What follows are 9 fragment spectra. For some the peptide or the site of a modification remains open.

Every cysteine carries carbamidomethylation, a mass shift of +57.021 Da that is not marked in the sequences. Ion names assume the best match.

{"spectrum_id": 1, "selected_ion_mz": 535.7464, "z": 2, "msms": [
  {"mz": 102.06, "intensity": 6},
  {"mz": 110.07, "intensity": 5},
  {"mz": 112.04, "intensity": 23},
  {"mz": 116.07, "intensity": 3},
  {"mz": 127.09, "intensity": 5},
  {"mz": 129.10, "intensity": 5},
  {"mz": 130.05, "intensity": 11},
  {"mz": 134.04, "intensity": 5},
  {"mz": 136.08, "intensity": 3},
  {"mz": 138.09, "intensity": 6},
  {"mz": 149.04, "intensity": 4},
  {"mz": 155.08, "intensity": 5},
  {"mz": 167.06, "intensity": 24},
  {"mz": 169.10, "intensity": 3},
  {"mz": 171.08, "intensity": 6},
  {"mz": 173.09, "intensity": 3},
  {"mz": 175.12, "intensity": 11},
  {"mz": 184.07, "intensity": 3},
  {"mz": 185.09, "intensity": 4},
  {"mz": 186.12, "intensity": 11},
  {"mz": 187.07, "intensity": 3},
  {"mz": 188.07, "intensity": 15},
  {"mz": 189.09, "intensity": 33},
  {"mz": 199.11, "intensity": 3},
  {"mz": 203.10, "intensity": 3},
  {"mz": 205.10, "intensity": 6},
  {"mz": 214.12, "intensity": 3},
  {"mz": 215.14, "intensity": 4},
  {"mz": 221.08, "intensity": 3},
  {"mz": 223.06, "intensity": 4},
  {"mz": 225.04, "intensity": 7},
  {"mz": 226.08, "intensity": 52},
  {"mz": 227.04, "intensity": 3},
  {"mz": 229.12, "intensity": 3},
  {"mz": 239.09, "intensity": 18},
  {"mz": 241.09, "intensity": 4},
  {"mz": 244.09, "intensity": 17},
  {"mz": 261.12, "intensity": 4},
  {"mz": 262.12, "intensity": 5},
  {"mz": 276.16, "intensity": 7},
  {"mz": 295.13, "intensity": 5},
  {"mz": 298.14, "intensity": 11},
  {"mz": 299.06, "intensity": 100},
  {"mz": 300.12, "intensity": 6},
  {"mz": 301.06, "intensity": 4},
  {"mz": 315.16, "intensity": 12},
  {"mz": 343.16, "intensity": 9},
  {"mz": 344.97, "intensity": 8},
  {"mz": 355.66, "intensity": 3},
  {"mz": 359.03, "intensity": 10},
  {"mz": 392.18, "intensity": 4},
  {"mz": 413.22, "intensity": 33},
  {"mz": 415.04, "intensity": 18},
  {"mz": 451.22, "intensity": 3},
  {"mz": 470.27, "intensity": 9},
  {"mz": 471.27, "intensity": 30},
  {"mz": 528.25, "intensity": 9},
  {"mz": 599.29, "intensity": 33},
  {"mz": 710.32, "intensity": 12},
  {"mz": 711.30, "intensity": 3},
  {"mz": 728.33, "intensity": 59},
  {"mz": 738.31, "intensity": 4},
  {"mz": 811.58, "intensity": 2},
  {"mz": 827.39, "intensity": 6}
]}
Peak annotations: y1 +R at 175.12 | y2 +T at 276.16 | y3 +H at 413.22 | y4 +D at 528.25 | y5 +A at 599.29 | y6 +E at 728.33 | y7 +V at 827.39 | b1 +[+42.0106]-S at 130.05 | b2 +N at 244.09 | b3 +V at 343.16 | y6-H2O at 710.32 | y6-NH3 at 711.30 | y6-H2O²⁺ at 355.66 | b2-H2O at 226.08 | a1 at 102.06 | a3 at 315.16 | immonium H at 110.07
Potential peptides: {"[+42.0106]-SNVEADHTR": "very strong, 99%"}
Modifications: acetylation on the N-terminus; Bond coverage: 8 of 8

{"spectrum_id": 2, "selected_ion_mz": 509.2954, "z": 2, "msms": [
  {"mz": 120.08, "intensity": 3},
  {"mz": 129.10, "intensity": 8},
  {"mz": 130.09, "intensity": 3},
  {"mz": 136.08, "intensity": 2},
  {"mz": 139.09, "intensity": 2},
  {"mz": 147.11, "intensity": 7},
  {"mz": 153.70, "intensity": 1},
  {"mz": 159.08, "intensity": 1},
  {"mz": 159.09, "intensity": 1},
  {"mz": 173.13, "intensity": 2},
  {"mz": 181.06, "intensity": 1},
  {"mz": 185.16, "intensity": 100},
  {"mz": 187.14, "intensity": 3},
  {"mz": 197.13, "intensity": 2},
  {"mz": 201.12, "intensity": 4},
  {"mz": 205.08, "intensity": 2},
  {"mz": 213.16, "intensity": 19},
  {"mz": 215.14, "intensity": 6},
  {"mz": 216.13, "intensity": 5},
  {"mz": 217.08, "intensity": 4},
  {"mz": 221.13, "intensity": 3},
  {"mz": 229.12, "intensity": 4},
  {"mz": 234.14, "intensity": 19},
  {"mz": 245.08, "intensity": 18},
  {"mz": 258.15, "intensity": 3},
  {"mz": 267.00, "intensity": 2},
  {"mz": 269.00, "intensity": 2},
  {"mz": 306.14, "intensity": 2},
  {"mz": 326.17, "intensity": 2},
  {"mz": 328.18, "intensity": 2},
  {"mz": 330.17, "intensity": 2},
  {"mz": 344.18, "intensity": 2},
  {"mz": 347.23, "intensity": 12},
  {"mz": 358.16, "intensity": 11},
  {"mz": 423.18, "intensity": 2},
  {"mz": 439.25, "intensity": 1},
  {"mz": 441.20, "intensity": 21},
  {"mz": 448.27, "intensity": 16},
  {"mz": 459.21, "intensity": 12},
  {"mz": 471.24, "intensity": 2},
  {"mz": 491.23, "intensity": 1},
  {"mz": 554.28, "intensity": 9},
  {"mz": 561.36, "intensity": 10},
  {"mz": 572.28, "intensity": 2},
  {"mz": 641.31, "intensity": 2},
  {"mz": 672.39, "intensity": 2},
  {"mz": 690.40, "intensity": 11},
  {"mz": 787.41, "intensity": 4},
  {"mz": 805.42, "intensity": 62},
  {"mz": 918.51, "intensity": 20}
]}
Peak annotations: y1 +K at 147.11 | y2 +S at 234.14 | y3 +L at 347.23 | y4 +T at 448.27 | y5 +L at 561.36 | y6 +E at 690.40 | y7 +D at 805.42 | y8 +L at 918.51 | b2 +VL at 213.16 | b3 +D at 328.18 | y1-H2O at 129.10 | y1-NH3 at 130.09 | y2-H2O at 216.13 | y6-H2O at 672.39 | a2 at 185.16 | LS-CO internal at 173.13 | LT-CO internal at 187.14 | LT-H2O internal at 197.13 | LS internal at 201.12 | LT internal at 215.14 | DE-CO internal at 217.08 | LD internal at 229.12 | DE internal at 245.08 | ELT-H2O internal at 326.17 | ELT internal at 344.18 | LDE internal at 358.16 | DELT internal at 459.21
Potential peptides: {"VLDELTLSK": "very strong, 99%"}
Modifications: none; Bond coverage: 8 of 8

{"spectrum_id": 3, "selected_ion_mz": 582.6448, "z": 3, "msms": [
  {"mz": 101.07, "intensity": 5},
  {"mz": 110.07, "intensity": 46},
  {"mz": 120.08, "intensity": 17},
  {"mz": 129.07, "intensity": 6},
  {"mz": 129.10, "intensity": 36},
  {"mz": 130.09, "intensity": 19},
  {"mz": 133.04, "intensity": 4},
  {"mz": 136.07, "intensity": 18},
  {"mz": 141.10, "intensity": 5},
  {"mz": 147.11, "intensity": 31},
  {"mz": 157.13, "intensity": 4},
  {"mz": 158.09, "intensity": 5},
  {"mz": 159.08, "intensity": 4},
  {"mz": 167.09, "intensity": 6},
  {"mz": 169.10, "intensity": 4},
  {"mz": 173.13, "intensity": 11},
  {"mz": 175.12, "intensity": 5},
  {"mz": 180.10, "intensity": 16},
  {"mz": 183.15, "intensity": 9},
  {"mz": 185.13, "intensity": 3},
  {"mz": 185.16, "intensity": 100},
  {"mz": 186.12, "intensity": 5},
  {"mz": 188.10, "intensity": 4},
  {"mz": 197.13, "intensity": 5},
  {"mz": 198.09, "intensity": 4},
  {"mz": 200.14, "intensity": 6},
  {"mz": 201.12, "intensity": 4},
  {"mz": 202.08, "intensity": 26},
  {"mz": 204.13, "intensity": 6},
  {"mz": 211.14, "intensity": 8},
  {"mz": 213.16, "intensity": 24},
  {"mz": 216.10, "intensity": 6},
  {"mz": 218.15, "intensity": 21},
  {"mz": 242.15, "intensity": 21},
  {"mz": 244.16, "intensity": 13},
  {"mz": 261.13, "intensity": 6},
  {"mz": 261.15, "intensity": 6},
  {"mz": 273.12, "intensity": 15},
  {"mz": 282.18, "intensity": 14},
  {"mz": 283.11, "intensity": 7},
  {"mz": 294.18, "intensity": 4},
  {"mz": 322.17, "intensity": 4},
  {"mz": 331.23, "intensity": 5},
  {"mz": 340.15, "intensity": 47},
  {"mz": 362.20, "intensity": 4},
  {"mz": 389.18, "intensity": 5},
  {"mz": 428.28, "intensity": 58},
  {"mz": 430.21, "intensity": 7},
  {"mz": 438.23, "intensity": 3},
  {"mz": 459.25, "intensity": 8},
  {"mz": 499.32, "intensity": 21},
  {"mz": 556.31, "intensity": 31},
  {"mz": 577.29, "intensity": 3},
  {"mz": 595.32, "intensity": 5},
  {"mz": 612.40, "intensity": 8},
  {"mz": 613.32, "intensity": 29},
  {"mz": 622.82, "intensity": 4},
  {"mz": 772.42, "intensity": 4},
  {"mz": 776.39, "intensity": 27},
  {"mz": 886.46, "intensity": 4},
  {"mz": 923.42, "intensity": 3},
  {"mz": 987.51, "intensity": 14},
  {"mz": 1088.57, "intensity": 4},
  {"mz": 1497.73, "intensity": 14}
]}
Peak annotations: none made
Potential peptides: none found

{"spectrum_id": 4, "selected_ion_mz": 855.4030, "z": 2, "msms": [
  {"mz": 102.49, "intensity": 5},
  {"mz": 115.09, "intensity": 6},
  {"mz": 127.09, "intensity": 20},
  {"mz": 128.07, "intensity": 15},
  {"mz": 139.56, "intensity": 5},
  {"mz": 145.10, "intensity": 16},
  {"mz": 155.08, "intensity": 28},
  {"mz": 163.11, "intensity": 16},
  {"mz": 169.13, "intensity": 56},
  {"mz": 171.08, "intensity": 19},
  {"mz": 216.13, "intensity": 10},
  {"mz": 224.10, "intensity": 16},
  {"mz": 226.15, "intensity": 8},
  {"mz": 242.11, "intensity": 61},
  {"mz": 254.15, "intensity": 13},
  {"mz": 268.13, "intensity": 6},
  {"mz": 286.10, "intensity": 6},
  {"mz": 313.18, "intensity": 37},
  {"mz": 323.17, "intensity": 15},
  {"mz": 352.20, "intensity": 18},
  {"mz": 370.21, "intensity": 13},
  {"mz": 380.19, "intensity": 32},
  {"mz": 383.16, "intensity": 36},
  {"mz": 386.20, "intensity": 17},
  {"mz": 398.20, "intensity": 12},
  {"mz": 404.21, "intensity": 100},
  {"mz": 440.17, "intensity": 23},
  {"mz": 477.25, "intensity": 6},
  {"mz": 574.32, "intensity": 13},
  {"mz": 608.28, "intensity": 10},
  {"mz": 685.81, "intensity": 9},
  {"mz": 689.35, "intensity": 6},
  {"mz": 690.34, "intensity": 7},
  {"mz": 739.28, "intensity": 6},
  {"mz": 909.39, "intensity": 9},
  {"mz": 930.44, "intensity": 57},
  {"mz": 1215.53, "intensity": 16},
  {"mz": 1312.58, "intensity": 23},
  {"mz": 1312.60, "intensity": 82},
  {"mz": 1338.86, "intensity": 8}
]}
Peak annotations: none made
Potential peptides: unknown

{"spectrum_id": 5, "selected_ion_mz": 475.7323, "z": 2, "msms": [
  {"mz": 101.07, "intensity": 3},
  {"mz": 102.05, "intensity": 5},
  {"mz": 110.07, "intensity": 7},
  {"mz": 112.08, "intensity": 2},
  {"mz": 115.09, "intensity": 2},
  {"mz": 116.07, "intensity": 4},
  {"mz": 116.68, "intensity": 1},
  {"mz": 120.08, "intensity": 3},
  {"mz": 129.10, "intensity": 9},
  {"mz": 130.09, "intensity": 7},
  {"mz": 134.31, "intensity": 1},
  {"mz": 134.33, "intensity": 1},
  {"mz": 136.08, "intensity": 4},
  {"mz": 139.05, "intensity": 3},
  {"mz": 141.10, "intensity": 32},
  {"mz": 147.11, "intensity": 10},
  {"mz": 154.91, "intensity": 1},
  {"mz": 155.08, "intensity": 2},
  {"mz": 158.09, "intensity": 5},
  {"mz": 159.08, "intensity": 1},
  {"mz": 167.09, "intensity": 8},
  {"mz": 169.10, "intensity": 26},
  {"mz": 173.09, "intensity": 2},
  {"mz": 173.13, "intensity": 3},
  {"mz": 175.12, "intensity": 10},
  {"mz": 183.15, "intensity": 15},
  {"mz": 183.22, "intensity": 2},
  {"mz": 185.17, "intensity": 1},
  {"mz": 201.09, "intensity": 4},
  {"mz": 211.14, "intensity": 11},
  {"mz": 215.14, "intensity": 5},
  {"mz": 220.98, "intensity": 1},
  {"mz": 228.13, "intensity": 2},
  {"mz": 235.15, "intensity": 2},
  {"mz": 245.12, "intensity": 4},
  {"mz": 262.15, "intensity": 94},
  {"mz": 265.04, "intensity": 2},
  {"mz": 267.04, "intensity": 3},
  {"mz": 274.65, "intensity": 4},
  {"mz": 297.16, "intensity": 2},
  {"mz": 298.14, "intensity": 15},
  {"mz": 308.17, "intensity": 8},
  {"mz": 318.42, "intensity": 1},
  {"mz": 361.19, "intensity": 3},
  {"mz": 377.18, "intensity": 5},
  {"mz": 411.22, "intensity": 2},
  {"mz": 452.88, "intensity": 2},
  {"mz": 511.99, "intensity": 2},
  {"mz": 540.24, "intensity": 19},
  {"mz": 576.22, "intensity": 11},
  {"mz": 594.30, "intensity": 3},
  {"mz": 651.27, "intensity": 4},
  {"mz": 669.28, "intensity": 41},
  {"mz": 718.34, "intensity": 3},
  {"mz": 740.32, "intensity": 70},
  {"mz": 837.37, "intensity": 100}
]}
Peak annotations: y1 +R at 175.12 | y2 +S at 262.15 | y3 +D at 377.18 | y4 +Y at 540.24 | y5 +E at 669.28 | y6 +A at 740.32 | y7 +P at 837.37 | b2 +LP at 211.14 | b4 +AE at 411.22 | y1-NH3 at 158.09 | y2-NH3 at 245.12 | y5-H2O at 651.27 | a2 at 183.15 | PA-CO internal at 141.10 | PA internal at 169.10 | AE-CO internal at 173.09 | AE internal at 201.09 | PAE internal at 298.14 | immonium E at 102.05 | immonium Y at 136.08
Potential peptides: {"LPAEYDSR": "very strong, 99%"}
Modifications: none; Bond coverage: 7 of 7

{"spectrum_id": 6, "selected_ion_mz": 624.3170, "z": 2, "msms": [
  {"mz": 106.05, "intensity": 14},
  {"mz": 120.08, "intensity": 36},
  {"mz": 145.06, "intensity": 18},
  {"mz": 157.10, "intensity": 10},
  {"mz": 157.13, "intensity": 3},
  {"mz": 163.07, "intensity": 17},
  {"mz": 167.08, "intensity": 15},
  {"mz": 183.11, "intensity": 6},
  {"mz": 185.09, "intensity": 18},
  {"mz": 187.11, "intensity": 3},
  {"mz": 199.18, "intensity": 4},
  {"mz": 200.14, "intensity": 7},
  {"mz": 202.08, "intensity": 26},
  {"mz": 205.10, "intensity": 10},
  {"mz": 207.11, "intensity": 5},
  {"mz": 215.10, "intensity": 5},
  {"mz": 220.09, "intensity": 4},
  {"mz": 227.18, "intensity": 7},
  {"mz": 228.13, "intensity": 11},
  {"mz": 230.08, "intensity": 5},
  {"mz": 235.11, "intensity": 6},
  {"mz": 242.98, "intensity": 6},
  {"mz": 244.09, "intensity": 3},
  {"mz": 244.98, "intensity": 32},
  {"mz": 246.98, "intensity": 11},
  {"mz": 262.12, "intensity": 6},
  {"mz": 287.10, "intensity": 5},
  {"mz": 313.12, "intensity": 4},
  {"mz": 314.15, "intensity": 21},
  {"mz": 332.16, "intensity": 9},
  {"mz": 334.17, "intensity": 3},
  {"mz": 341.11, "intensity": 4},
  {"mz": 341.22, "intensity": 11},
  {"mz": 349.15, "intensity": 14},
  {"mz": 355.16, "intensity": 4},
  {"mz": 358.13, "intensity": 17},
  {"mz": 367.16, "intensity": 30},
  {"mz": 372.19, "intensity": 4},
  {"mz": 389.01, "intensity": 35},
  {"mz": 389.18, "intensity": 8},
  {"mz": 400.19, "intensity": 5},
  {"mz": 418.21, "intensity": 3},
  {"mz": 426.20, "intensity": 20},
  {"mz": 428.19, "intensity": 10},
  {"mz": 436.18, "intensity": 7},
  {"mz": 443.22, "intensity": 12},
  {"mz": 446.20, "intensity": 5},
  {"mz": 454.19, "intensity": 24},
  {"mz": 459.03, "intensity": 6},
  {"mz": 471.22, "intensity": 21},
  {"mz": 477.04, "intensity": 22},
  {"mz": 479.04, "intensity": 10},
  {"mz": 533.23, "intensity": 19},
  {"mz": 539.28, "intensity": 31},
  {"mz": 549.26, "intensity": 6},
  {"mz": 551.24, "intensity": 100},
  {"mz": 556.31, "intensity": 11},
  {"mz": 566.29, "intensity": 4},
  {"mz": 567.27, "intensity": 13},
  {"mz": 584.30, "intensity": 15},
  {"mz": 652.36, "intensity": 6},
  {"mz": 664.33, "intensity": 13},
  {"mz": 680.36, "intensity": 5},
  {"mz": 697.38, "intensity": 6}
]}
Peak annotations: none made
Potential peptides: no reliable match

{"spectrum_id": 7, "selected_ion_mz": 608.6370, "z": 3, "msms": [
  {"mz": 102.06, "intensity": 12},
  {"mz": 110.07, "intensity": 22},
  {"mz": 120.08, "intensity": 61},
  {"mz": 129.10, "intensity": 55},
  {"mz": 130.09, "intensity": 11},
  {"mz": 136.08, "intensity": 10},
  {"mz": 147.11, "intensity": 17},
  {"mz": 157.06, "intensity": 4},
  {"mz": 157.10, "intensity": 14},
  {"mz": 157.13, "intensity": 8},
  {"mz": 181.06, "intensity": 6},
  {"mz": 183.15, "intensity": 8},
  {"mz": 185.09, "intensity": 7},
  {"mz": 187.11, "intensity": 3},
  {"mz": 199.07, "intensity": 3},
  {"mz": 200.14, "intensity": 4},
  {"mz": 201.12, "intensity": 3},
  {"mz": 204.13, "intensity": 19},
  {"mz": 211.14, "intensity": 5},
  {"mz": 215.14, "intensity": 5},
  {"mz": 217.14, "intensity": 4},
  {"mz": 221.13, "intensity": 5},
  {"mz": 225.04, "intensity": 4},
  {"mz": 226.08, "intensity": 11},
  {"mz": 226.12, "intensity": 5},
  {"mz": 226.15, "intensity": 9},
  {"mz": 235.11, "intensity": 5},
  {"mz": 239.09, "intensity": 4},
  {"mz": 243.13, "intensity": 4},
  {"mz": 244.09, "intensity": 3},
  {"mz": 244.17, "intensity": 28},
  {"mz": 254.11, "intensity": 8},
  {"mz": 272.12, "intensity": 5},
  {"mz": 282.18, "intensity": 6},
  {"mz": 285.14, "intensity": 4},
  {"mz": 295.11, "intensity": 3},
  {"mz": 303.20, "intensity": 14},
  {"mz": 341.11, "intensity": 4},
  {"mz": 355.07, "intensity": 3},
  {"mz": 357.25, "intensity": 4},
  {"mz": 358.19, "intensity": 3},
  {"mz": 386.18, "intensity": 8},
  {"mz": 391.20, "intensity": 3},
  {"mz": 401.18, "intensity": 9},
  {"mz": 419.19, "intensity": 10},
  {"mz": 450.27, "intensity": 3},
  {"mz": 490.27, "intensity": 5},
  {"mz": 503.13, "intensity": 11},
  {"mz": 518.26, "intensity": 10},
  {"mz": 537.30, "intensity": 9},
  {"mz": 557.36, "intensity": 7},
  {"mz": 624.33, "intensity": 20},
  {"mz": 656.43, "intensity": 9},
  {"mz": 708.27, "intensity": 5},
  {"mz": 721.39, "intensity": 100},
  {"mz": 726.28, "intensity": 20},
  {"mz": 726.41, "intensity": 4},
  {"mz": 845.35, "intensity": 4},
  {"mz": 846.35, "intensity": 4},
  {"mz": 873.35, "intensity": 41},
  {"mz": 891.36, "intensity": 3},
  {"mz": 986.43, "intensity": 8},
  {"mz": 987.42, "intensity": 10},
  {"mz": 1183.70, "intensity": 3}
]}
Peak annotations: none made
Potential peptides: no peptide assigned

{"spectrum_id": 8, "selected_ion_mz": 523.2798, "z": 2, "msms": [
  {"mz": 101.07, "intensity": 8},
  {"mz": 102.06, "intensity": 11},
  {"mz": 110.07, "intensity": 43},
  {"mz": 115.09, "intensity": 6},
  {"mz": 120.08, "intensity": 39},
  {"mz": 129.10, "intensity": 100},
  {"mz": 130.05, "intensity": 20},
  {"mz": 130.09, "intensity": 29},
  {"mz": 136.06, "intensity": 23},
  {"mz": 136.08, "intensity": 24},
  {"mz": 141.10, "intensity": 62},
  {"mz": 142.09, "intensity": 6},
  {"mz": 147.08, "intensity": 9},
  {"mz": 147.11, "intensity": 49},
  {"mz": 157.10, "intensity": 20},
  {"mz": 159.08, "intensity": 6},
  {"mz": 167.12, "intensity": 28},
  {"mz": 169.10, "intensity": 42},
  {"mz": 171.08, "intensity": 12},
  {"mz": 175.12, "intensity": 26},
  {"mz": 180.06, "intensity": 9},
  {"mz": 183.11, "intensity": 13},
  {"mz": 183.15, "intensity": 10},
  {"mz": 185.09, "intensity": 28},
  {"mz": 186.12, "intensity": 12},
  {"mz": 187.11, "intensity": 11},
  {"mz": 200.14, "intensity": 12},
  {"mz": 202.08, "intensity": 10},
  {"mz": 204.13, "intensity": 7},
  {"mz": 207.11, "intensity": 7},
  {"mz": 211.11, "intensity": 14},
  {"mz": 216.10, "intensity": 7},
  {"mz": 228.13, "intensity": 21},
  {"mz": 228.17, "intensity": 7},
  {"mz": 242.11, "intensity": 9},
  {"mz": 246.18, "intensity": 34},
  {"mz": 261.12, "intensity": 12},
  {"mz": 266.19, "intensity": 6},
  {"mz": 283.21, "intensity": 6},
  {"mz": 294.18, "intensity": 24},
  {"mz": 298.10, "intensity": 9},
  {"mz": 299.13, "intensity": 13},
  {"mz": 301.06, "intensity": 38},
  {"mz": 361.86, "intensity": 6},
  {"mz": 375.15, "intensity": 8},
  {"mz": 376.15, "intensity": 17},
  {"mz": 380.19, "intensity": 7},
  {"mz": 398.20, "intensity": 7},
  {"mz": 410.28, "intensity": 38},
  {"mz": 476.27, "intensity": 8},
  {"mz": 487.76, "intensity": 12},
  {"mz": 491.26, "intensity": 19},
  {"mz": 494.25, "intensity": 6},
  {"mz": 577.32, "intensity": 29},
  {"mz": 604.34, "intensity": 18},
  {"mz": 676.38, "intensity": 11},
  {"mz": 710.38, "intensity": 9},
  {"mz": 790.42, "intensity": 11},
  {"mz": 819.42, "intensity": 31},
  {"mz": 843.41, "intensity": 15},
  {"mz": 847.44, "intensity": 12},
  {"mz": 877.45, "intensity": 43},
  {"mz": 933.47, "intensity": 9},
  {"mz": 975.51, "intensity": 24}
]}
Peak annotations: none made
Potential peptides: none found

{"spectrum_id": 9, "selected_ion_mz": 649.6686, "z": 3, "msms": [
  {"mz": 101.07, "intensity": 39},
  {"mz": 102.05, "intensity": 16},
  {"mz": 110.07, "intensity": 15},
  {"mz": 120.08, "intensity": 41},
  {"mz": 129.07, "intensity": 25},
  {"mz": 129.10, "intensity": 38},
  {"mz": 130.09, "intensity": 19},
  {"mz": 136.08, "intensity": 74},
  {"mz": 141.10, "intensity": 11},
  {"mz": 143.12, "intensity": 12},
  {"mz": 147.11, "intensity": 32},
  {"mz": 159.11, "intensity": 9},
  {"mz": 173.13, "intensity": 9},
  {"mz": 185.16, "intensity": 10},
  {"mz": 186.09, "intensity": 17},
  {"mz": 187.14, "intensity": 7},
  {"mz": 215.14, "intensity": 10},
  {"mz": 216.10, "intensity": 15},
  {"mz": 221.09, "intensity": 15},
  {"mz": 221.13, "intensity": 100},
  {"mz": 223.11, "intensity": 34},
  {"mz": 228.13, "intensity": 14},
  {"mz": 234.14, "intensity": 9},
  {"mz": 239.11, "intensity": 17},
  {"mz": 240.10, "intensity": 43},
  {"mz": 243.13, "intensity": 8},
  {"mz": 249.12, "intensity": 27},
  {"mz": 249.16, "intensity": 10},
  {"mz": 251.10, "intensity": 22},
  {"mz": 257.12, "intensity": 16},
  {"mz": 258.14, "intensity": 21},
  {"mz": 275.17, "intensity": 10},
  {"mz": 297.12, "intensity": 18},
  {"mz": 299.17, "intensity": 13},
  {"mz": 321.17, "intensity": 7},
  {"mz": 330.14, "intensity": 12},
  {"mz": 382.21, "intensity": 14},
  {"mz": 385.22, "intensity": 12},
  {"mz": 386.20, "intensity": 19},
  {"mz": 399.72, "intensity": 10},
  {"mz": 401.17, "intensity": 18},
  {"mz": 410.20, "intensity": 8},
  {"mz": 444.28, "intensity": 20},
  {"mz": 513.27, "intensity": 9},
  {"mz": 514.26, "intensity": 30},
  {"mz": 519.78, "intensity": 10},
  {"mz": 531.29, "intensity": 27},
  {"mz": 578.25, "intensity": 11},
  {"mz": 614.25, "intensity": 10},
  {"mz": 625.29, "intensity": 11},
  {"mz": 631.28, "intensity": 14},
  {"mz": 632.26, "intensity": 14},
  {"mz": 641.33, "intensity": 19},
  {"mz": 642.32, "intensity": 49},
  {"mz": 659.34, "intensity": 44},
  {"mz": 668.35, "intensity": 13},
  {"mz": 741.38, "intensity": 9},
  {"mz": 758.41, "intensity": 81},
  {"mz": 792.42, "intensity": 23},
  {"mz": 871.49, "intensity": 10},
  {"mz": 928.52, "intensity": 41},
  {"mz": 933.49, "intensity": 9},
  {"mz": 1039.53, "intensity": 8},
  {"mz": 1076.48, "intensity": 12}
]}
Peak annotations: y1 +K at 147.11 | y2 +Q at 275.17 | y4 +QQ at 531.29 | y5 +Q at 659.34 | y6 +V at 758.41 | y7 +L at 871.49 | y8 +G at 928.52 | b2 +TF at 249.12 | b5 +SQN at 578.25 | b10 at 1076.48 | y1-H2O at 129.10 | y1-NH3 at 130.09 | y2-NH3 at 258.14 | y3-NH3 at 386.20 | y4-H2O at 513.27 | y4-NH3 at 514.26 | y5-NH3 at 642.32 | y6-NH3 at 741.38 | y9-NH3 at 1039.53 | y11-NH3²⁺ at 641.33 | b6-H2O at 631.28 | b6-NH3 at 632.26 | a2 at 221.13 | NA internal at 186.09 | IE-CO internal at 215.14 | SQ internal at 216.10 | VQ internal at 228.13 | IE internal at 243.13 | QQ internal at 257.12 | NAI internal at 299.17 | SQN internal at 330.14 | SQNA internal at 401.17 | immonium Q at 101.07 | immonium E at 102.05 | immonium F at 120.08
Potential peptides: {"TFSQNAIEQGLVQQQQK": "very strong, 99%"}
Modifications: none; Bond coverage: 9 of 16

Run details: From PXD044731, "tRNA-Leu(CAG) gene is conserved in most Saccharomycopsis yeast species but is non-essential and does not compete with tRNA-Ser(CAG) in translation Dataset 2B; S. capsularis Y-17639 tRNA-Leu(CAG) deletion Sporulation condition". Organism(s): Saccharomycopsis capsularis. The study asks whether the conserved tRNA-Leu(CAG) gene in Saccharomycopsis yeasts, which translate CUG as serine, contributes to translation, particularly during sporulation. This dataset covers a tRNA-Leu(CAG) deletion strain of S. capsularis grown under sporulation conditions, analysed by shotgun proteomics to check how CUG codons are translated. Cells scraped from YM agar after 24 days; Preomics iST lysis, LysC/trypsin digestion, optional iST fractionation; C18 nanoLC (60 or 180 min gradient) on Q Exactive, data-dependent top-12 HCD. Protein digestion was performed with trypsin. Acquired on Q Exactive. Processing: isotope clusters collapsed and converted to charge 1; other peaks left as measured.